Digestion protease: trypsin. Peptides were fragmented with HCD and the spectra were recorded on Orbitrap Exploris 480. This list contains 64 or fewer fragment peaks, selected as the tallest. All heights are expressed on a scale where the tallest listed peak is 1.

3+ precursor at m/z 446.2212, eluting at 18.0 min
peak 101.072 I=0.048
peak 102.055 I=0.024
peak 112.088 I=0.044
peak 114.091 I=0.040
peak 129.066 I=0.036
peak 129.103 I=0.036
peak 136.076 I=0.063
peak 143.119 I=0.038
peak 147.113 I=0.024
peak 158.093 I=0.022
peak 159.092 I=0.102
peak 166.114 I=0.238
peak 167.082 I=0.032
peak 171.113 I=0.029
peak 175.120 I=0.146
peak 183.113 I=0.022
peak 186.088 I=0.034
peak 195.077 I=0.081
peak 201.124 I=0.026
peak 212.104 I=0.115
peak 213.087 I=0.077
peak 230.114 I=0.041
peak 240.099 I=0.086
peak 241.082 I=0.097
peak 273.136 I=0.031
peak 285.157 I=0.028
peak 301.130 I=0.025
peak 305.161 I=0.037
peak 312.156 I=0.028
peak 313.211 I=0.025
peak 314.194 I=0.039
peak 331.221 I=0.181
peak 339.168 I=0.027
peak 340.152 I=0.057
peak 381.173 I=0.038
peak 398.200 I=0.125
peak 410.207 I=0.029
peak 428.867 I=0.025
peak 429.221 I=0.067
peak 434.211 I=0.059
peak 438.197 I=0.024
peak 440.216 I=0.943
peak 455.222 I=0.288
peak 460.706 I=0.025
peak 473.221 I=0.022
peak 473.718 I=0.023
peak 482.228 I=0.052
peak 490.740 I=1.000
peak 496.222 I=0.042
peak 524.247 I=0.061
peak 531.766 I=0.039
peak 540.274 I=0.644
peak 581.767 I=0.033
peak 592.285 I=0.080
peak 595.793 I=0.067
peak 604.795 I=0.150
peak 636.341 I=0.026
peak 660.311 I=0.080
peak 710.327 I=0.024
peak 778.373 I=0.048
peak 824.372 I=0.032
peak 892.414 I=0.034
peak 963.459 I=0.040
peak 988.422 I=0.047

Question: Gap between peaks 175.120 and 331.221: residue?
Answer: The residue mass of arginine (R) is 156.101, which matches the gap of 156.101.

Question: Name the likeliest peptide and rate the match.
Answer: QEVANWYDRR
Chance of being right: 0.99

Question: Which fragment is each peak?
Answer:
490.740: y(7)^2
440.216: precursor-H2O^3
540.274: y(8)^2
455.222: y(6)^2
166.114: y(2)^2
331.221: y(2)
604.795: y(9)^2
175.120: y(1)
398.200: y(5)^2
159.092: Imm-W
241.082: b(2)-NH3
240.099: b(2)-H2O
592.285: y(4)-NH3
595.793: y(9)-H2O^2
429.221: y(3)-NH3
136.076: Imm-Y
524.247: b(5)-H2O
340.152: b(3)-NH3
482.228: y(7)-NH3^2
101.072: a(1)
778.373: y(5)-NH3
988.422: b(8)-H2O
112.088: Imm-R-NH3
230.114: a(2)
314.194: y(2)-NH3
531.766: y(8)-NH3^2
143.119: internal VA-CO
305.161: y(4)^2
186.088: internal AN
892.414: y(6)-NH3
581.767: b(9)^2
273.136: internal NW-CO
410.207: b(4)-H2O
171.113: internal VA
285.157: internal VAN
339.168: b(3)-H2O
301.130: internal NW
313.211: y(2)-H2O
710.327: b(6)-H2O
102.055: Imm-E
158.093: y(1)-NH3